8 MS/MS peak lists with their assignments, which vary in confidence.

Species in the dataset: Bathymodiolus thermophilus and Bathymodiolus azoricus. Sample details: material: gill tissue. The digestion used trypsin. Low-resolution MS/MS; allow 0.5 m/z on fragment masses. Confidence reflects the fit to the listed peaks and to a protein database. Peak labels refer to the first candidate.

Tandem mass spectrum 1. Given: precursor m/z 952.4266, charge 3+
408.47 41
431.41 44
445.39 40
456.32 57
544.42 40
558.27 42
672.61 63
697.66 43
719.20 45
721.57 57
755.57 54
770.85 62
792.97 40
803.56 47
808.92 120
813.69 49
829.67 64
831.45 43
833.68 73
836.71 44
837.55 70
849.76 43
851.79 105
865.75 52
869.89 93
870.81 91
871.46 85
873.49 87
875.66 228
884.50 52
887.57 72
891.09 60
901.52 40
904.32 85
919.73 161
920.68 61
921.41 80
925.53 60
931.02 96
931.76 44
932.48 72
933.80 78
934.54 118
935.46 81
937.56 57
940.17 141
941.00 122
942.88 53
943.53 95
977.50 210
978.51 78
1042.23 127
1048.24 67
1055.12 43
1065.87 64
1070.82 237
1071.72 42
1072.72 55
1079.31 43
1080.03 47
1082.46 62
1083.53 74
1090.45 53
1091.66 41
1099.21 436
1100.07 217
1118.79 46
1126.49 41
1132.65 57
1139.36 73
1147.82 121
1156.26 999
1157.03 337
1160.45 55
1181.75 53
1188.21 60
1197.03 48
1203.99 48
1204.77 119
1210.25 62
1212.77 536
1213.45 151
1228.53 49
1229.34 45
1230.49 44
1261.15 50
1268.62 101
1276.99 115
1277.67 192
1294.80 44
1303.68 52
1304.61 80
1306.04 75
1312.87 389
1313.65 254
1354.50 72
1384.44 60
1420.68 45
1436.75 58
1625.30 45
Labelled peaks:
mz,ion
1228.53,y10
904.32,y15++
977.50,y16++ +F
1042.23,y17++ +E
1070.82,y18++ +G
1099.21,y19++ +G
1156.26,y20++ +N
1212.77,y21++ +I
808.92,y21+++
1276.99,y22++ +E
851.79,y22+++
1312.87,y23++ +A
875.66,y23+++
544.42,b5
901.52,b9
873.49,a9
1229.34,y10 iso1
Best match: VMAEINGGEFNDYADIDNAPEERER isolated at M+1, 95%

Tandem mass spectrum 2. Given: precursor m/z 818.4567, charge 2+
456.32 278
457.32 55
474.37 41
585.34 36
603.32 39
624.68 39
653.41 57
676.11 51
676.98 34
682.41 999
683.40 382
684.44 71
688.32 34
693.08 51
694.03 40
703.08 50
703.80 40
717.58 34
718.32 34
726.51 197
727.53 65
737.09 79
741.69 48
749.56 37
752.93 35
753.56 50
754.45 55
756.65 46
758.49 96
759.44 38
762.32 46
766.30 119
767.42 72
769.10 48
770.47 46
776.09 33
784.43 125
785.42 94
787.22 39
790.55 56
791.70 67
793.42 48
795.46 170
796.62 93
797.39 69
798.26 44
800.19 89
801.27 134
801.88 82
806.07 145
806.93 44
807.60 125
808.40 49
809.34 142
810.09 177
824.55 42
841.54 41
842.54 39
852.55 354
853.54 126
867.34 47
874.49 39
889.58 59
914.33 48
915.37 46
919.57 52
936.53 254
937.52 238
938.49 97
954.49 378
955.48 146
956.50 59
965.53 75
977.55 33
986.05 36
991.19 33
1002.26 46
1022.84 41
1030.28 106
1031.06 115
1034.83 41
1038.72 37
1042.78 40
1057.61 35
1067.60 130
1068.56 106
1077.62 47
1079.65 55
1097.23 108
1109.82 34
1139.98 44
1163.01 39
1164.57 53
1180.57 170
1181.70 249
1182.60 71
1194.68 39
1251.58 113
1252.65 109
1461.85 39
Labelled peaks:
mz,ion
456.32,y4
585.34,y5 +E
682.41,y6 +P
795.46,y7 +L
852.55,y8 +G
965.53,y9 +L
1079.65,y10 +N
1194.68,y11 +N(+0.98)
1251.58,y12 +G
726.51,y14++ +TV
784.43,b8
841.54,b9 +G
954.49,b10 +L
1180.57,b12 +PE
1461.85,b15 +PAL
653.41,b7-H2O
936.53,b10-H2O
809.34,parent-H2O++
457.32,y4 iso1
683.40,y6 iso1
796.62,y7 iso1
853.54,y8 iso1
955.48,b10 iso1
1252.65,y12 iso1
Best match: AITVGN(+0.98)NLGLPEPALR, 95%

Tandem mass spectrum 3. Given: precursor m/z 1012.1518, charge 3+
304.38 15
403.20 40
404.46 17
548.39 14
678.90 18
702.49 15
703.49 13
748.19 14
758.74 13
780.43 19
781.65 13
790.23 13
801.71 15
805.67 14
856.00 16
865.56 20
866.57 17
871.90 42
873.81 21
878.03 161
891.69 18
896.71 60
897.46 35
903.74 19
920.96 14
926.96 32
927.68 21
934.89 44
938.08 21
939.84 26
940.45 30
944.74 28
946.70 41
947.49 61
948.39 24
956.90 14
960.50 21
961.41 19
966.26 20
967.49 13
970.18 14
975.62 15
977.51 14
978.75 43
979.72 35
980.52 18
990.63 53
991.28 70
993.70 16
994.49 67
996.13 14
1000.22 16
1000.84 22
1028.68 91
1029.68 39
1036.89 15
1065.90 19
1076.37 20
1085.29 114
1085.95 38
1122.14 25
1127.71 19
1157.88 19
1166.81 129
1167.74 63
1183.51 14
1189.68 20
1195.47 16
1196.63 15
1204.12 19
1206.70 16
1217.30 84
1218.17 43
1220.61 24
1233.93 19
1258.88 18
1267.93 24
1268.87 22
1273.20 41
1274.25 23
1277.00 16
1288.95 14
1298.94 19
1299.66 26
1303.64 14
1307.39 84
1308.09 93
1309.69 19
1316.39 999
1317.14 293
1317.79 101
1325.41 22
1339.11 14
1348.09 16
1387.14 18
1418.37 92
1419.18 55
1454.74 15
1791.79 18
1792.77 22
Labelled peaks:
mz,ion
896.71,y16++
1028.68,y18++ +YT
1085.29,y19++ +I
1166.81,y20++ +Y
1217.30,y21++ +T
1267.93,y22++ +T
1316.39,y23++ +P
878.03,y23+++
926.96,y24+++ +M(+15.99)
1418.37,y25++ +G
403.20,b4
938.08,y17-H2O++
1307.39,y23-H2O++
1308.09,y23-NH3++
960.50,b9-H2O
Best match: VVGM(+15.99)PTTYIYTPDGTLINHYMGEVSMK isolated at M+1, 75%; or VVGM(+15.99)PTTYIYTPDGTLIN(+0.98)HYMGEVSMK, 20%

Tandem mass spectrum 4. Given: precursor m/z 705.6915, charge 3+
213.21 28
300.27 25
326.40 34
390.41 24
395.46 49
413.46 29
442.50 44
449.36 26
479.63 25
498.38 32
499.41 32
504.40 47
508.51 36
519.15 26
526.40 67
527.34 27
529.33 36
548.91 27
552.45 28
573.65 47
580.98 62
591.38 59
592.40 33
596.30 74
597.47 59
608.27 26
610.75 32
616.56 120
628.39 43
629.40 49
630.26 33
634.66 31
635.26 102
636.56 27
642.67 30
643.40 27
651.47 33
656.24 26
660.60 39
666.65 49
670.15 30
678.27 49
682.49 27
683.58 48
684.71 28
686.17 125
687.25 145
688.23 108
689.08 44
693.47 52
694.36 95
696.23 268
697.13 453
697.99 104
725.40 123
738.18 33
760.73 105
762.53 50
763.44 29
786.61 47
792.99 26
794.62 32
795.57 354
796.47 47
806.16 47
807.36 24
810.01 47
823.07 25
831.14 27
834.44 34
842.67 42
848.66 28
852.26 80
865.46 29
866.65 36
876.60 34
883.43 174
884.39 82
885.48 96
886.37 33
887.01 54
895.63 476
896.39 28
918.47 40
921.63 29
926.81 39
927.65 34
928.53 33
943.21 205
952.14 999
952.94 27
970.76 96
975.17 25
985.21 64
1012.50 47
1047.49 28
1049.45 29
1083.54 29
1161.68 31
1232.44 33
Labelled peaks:
mz,ion
596.30,y6
725.40,y7 +E
883.43,y9 +SA
1012.50,y10 +E
795.57,y15++
852.26,y16++ +L
895.63,y17++ +S
952.14,y18++ +I
635.26,y18+++
213.21,b2 +VI
526.40,b5 +ISL
696.23,b13++
760.73,b14++ +E
865.46,y9-H2O
943.21,y18-H2O++
687.25,b13-H2O++ or b13-NH3++
527.34,b5 iso1
Best match: VIISLN(+0.98)GKNYESAEFTSGGK, 75%; or VIISLNGKN(+0.98)YESAEFTSGGK, 20%

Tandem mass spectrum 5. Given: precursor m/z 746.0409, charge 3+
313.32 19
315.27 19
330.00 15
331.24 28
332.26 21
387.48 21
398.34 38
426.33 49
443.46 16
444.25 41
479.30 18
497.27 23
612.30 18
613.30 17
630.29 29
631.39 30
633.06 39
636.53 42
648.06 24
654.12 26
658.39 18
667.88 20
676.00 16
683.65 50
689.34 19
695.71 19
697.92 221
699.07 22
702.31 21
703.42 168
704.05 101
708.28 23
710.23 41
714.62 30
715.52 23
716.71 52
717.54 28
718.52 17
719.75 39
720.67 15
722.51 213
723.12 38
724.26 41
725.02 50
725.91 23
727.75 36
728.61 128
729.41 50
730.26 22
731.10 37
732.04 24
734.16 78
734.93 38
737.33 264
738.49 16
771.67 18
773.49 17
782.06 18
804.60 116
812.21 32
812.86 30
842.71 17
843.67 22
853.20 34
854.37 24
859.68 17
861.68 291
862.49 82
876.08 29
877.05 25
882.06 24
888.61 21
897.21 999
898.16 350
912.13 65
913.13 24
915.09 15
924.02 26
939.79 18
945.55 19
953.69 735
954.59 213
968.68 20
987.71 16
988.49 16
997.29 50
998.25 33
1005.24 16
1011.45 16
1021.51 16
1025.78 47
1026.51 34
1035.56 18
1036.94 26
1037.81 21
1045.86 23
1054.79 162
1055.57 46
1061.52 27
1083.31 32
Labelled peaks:
mz,ion
804.60,y15++
861.68,y16++ +N
897.21,y17++ +A
953.69,y18++ +I
1054.79,y20++ +N(+0.98)S
703.42,y20+++
722.51,y21+++ +G
331.24,b4
444.25,b5 +I
497.27,b6-H2O
Best match: AGN(+0.98)SIANIEASSYALDNTKPAK, 90%

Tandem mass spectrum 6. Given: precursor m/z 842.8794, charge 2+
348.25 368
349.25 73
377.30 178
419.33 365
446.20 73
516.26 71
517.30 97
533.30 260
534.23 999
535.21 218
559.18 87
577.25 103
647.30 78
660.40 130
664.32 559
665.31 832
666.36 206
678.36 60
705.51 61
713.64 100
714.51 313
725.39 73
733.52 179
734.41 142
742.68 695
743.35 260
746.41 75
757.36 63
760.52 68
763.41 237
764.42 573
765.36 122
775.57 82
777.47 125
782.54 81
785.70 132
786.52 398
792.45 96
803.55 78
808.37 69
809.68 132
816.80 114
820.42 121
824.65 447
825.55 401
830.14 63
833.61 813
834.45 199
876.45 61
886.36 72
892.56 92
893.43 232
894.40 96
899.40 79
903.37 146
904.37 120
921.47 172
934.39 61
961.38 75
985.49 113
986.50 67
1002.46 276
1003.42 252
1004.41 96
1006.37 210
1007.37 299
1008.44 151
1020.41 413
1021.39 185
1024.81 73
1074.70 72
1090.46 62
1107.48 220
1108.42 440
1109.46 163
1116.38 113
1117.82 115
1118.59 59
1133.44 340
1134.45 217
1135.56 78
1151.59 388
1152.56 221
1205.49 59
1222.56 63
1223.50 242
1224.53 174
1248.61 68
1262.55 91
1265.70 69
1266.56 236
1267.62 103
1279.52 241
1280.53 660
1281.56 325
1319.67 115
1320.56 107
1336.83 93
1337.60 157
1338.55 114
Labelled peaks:
mz,ion
348.25,y3 +SNK
419.33,y4 +A
534.23,y5 +N(+0.98)
665.31,y6 +M
764.42,y7 +V
893.43,y8 +E
1007.37,y9 +N
1108.42,y10 +T
1223.50,y11 +D
1280.53,y12 +G
714.51,y13++ +F
742.68,y14++ +G
786.52,y15++ +S
577.25,b6
678.36,b7 +T
792.45,b8 +N
921.47,b9 +E
1020.41,b10 +V
1151.59,b11 +M
1266.56,b12 +N(+0.98)
1337.60,b13 +A
516.26,y5-H2O
517.30,y5-NH3
647.30,y6-H2O
746.41,y7-H2O
876.45,y8-NH3
1090.46,y10-H2O
1205.49,y11-H2O
1262.55,y12-H2O
559.18,b6-H2O
660.40,b7-H2O
903.37,b9-H2O
1002.46,b10-H2O
1133.44,b11-H2O
1248.61,b12-H2O
1319.67,b13-H2O
377.30,a4
833.61,parent-H2O++
535.21,y5 iso1
666.36,y6 iso1
765.36,y7 iso1
894.40,y8 iso1
1008.44,y9 iso1
1021.39,b10 iso1
1109.46,y10 iso1
1152.56,b11 iso1
1224.53,y11 iso1
1267.62,b12 iso1
1281.56,y12 iso1
1338.55,b13 iso1
Best match: LSGFGDTNEVMN(+0.98)ASNK, 95%

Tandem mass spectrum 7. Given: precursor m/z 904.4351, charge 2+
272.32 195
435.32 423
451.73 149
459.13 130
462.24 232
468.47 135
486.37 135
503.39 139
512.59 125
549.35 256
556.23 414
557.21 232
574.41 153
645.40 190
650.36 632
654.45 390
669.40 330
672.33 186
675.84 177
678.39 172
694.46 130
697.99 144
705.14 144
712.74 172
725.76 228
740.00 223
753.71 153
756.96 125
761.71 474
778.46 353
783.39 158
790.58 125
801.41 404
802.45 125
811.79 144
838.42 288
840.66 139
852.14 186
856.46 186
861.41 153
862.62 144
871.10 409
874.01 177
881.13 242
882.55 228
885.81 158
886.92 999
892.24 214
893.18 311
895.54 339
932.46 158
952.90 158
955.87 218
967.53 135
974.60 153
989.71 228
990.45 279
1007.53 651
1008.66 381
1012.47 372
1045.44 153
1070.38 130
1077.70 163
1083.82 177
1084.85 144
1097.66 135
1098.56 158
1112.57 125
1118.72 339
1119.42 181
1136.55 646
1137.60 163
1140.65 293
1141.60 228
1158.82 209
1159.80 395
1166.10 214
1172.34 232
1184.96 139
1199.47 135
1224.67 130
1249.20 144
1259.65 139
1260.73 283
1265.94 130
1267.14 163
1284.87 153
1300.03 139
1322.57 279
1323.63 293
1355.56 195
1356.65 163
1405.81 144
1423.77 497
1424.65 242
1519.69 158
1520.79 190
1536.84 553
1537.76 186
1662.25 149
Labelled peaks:
mz,ion
272.32,y2 +PR
435.32,y3 +Y
549.35,y4 +N
650.36,y5 +T
778.46,y6 +Q
1007.53,y8 +TQ
1136.55,y9 +E
1322.57,y10 +W
1423.77,y11 +T
486.37,b5
672.33,b6 +W
801.41,b7 +E
1259.65,b11
1536.84,b13 +NY
654.45,b6-H2O
783.39,b7-H2O
1012.47,b9-H2O
1140.65,b10-H2O
1519.69,b13-NH3
895.54,parent-H2O++
802.45,b7 iso1
1008.66,y8 iso1
1137.60,y9 iso1
1424.65,y11 iso1
1537.76,b13 iso1
Best match: N(+0.98)GLVTWETQQTNYPR, 98%

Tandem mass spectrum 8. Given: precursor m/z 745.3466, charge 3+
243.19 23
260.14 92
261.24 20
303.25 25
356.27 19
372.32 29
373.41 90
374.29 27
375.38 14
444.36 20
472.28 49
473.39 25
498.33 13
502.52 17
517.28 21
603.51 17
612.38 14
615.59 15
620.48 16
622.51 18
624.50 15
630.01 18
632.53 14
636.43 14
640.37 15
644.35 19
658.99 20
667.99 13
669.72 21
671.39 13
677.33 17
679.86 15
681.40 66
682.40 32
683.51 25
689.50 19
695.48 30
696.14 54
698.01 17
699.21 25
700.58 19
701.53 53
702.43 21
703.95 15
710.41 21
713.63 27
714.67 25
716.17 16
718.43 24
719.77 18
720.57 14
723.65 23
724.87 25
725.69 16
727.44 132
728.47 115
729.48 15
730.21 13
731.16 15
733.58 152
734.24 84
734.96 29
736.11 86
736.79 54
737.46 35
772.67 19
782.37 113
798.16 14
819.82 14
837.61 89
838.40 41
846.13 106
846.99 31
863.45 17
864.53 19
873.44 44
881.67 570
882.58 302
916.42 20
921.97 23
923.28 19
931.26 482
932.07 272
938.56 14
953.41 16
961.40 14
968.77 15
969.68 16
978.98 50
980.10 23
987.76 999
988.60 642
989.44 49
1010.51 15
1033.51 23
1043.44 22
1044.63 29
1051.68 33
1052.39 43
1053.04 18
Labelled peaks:
mz,ion
372.32,y3 +KPK
695.48,y12++
782.37,y14++ +SS
846.13,y15++ +Q
881.67,y16++ +A
931.26,y17++ +V
987.76,y18++ +L
260.14,b2 +MQ
373.41,b3 +L
472.28,b4 +V
1044.63,b19++
837.61,y15-H2O++
243.19,b2-NH3
374.29,b3 iso1
Best match: MQLVAQSSEQQ(+0.98)ATDNDDKPK, 35%; or MQLVAQSSEQ(+0.98)QATDNDDKPK, 30%; or MQLVAQSSEQQATDN(+0.98)DDKPK, 20%